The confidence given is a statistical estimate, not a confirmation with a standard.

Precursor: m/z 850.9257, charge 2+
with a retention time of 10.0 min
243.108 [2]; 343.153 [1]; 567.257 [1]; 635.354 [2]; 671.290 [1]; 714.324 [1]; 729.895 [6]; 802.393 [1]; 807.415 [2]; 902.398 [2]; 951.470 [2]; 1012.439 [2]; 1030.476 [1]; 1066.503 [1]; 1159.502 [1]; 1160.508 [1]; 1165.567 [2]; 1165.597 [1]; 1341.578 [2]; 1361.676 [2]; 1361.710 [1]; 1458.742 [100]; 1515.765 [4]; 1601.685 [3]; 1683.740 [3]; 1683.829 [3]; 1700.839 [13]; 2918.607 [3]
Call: (+57.02)-GQPPVVDGELYNEVK [0.40]
Neutral mass: 1699.837 Da
Fragment ions:
243.108 b2
635.354 b6
807.415 b8
951.470 y8
1066.503 y9
1165.567 y10
1361.710 y12
1458.742 y13
1700.839 prec

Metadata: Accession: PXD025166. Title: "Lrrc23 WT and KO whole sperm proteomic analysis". The specimen is from Mus musculus. The digest was prepared with trypsin. The peptides were measured on timsTOF Pro.